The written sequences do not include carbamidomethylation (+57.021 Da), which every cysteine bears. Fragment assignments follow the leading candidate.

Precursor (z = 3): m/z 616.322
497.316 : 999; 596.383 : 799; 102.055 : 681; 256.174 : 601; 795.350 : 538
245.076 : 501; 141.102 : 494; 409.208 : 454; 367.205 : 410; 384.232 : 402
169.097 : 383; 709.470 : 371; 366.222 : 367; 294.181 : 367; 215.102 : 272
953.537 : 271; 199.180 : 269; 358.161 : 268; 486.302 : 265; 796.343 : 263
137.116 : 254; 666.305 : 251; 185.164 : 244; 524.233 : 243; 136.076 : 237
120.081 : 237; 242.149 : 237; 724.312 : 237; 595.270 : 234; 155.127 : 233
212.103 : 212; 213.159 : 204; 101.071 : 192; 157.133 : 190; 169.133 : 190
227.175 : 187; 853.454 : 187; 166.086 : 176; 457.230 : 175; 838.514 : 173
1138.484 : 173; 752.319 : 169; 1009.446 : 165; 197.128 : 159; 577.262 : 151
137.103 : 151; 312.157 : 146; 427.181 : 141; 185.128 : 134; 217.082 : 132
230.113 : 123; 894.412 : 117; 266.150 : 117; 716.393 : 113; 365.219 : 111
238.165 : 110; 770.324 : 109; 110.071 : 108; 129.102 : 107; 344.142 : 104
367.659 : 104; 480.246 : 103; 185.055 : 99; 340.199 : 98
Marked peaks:
y1 +K(+8.01) 155.13
y2 +T 256.17
y3 +Q 384.23
y4 +L 497.32
y5 +V 596.38
y6 +L 709.47
y7 +E 838.51
y8 +D 953.54
b2 +AP 169.10
b3 +P 266.15
b4 +V 365.22
b5 +D 480.25
b6 +D 595.27
b7 +A 666.31
b8 +E 795.35
b9 +V 894.41
b10 +D 1009.45
b11 +E 1138.48
y1-H2O 137.12
y2-H2O 238.17
y3-H2O 366.22
y3-NH3 367.21
b6-H2O 577.26
a2 141.10
internal PV-CO 169.13
internal LV-CO 185.16
internal PV 197.13
internal QT-H2O 212.10
internal LV 213.16
internal VD 215.10
internal DE-CO 217.08
internal QT 230.11
internal LQ 242.15
internal DE 245.08
internal PPV 294.18
internal PVD 312.16
internal EVD 344.14
internal DEL 358.16
internal PPVD 409.21
internal PVDD 427.18
internal VDEL 457.23
internal PPVDD 524.23
immonium Q 101.07
immonium E 102.06
Peptide call: APPVDDAEVDELVLQTK(+8.01)
Confidence: 0.95
Modified residues: a heavy SILAC label on K17
Molecular formula: C74[13C]6H131N17[15N]2O30
Calculated monoisotopic mass: 1845.9451 Da
Matched intensity: 79%
Bonds covered: 15 of 16
Protein match: Tyrosine-protein kinase BAZ1B (BAZ1B, Q9UIG0)
Residues: 1319-1335
Residues whose order the peaks leave open: A1-P2

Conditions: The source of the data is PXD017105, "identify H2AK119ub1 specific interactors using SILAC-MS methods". Sample species: Homo sapiens. Sample details: strain: HEK293T; material: nuclear extract pull-down; extract: mononucleosome pull-down, in-gel digest; bait: H2AK119ub1 mononucleosome and unmodified H2A mononucleosome mixed. Proteolysis: trypsin. The mass spectrometer used was Q Exactive, with HCD as the fragmentation method.